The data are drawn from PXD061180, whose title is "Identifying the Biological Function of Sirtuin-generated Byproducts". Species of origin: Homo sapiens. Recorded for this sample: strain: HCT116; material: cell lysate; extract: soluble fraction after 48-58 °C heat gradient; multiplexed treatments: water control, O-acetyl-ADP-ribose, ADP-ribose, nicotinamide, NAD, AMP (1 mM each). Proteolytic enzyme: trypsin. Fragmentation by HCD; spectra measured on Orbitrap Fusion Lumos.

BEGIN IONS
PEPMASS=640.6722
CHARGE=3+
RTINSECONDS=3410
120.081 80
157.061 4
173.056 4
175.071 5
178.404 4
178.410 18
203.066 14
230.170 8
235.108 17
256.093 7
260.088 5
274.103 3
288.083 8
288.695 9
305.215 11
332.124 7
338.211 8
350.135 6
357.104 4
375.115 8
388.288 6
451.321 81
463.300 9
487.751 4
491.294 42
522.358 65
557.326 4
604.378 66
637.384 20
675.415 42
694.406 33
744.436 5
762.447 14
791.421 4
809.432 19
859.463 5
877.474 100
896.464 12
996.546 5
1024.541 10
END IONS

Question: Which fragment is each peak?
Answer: 877.47 [b(5)]; 451.32 [y(1)]; 120.08 [imm. F]; 604.38 [b(2)]; 522.36 [y(2)]; 675.42 [b(3)]; 491.29 [b(1)]; 694.41 [y(4)]; 637.38 [y(3)]; 809.43 [y(5)]; 235.11 [int(FS)]; 203.07 [int(SD)]; 762.45 [b(4)]; 896.46 [y(6)]; 305.22 [tag ion]; 1024.54 [b(6)]; 463.30 [a(1)]; 288.08 [int(DGD)]; 375.12 [int(SDGD)]; 332.12 [int(SDF-H2O)]; 256.09 [int(ASD-H2O)]; 350.14 [int(SDF)]; 260.09 [int(SDG)]; 996.55 [a(6)]; 744.44 [b(4)-H2O]; 859.46 [b(5)-H2O]; 175.07 [int(SD-CO)]; 791.42 [y(5)-H2O]; 173.06 [int(DG)]; 274.10 [int(ASD)]

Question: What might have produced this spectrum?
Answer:
* [+304.2071]-WLASDFSDGDAK[+304.2071] - 99%

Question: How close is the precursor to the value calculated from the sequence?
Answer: From the calculated m/z, 640.6713, an error of +1.3 ppm follows.